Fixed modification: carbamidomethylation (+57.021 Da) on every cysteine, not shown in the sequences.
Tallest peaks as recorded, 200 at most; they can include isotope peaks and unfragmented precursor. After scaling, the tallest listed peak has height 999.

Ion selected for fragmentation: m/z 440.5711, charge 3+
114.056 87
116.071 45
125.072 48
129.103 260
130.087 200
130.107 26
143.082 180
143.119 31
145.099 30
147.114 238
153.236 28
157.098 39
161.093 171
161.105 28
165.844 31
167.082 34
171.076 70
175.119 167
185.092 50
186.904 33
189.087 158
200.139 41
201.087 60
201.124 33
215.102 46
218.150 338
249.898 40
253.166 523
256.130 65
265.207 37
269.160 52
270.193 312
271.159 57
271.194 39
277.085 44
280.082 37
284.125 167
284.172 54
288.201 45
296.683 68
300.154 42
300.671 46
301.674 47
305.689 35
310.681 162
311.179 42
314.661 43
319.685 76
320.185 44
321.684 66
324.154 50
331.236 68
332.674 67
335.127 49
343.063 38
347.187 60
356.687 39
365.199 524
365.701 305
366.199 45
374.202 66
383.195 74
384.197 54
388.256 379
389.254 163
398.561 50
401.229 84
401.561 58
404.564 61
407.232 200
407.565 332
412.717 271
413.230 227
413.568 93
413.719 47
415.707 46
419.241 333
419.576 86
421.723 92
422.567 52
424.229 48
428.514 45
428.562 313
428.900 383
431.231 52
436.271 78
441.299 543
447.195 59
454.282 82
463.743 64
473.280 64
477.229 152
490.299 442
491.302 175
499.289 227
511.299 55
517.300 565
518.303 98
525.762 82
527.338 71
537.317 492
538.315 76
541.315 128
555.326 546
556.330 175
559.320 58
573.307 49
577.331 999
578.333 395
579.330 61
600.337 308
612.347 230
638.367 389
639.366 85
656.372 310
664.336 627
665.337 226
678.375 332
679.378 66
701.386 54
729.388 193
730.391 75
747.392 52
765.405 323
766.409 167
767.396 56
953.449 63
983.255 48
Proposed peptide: IRPSTTM[+15.9949]EGLAK (prob. 99%)
Modifications: oxidation on M7
Chemical formula: C55H98N16O19S
Precursor error: -0.0 ppm
Bonds covered: 10 of 11
Protein: 3-ketoacyl-CoA thiolase, peroxisomal (ACAA1, P09110)
Location: 248-259
Organism: Homo sapiens
Measured neutral mass: 1318.691 Da
Order not shown by the fragments: I1-R2
Peak identities: 147.114 is y1 | 218.150 is y2 | 331.236 is y3 | 388.256 is y4 | 517.300 is y5 | 664.336 is y6 | 332.674 is y6^2+ | 383.195 is y7^2+ | 953.449 is y9 | 477.229 is y9^2+ | 525.762 is y10^2+ | 270.193 is b2 | 454.282 is b4 | 555.326 is b5 | 656.372 is b6 | 129.103 is y1-H2O | 130.087 is y1-NH3 | 200.139 is y2-H2O | 201.124 is y2-NH3 | 499.289 is y5-H2O | 600.337 is y6-CH4SO | 300.671 is y6-CH4SO^2+ | 324.154 is y6-NH3^2+ | 701.386 is y7-CH4SO | 253.166 is b2-NH3 | 175.119 is b3-H2O^2+ | 436.271 is b4-H2O | 537.317 is b5-H2O | 269.160 is b5-H2O^2+ | 638.367 is b6-H2O | 319.685 is b6-H2O^2+ | 419.241 is parent-CH4SO^3+ | 300.154 is internal EGL | 447.195 is internal M[+15.9949]EGL | 130.107 is y1-H2O isotope | 271.194 is b2 isotope | 320.185 is b6-H2O^2+ isotope | 419.576 is parent-CH4SO^3+ isotope | 518.303 is y5 isotope | 538.315 is b5-H2O isotope | 556.330 is b5 isotope | 639.366 is b6-H2O isotope | 665.337 is y6 isotope

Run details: Taxon: Homo sapiens. The spectra were recorded with HCD fragmentation.